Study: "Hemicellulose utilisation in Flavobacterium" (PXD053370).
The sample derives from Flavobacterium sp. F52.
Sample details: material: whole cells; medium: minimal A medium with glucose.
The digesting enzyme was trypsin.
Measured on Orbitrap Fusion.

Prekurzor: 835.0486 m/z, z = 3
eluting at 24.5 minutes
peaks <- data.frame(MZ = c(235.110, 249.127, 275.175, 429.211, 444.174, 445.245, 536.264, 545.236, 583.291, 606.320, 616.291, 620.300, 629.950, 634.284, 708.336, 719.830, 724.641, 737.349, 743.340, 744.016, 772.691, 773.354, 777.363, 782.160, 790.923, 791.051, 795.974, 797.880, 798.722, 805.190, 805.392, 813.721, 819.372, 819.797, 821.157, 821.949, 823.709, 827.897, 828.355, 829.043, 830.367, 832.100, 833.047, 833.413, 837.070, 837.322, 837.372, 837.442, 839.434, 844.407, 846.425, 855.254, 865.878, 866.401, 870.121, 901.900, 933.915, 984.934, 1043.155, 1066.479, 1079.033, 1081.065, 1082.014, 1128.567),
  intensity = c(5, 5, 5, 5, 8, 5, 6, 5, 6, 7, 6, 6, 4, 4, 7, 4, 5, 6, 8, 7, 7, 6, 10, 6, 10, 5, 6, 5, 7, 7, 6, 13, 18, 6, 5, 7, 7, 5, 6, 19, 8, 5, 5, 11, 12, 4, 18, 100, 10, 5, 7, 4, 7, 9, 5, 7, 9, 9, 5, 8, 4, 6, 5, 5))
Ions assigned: 536.264 (b5), 616.291 (b11-H2O 2+), 813.721 (p-CH4SO 3+), 819.372 (b14 2+), 829.043 (p-H2O 3+), 866.401 (y7), 933.915 (y15 2+)
Assignment: TSSFLTHDVFNNHHSESQLM[+15.9949]R [60%]
Measured neutral mass: 2502.124 Da